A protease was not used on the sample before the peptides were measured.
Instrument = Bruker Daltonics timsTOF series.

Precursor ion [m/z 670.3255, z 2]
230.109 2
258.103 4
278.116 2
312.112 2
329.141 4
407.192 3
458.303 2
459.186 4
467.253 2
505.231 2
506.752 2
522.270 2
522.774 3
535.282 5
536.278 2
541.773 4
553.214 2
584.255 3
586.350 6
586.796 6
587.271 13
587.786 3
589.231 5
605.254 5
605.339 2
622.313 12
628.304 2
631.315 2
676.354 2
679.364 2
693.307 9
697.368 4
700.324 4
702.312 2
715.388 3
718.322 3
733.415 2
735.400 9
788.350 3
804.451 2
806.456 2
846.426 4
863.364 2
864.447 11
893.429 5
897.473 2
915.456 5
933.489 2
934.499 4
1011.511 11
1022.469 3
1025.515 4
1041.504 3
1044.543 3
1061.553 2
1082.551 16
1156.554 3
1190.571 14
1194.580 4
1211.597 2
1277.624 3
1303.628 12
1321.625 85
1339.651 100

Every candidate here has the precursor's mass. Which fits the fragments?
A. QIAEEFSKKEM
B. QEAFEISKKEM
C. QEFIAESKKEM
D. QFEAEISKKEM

Answer: B, QEAFEISKKEM.

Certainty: 0.99
Ion assignments: 230.11 a2 | 258.10 b2 | 312.11 b3-NH3 | 329.14 b3 | 407.19 y3 | 459.19 b4-NH3 | 522.27 b9-H2O(2+) | 522.77 b9-NH3(2+) | 535.28 y4 | 536.28 y4+i | 541.77 y9(2+) | 586.80 b10-H2O(2+) | 587.27 b10-NH3(2+) | 605.25 b5 | 622.31 y5 | 700.32 b6-H2O | 718.32 b6 | 735.40 y6 | 788.35 b7-NH3 | 846.43 y7-H2O | 864.45 y7 | 915.46 b8-H2O | 933.49 b8 | 1011.51 y8 | 1044.54 b9-NH3 | 1061.55 b9 | 1082.55 y9 | 1190.57 b10 | 1194.58 y10-NH3 | 1211.60 y10 | 1339.65 precursor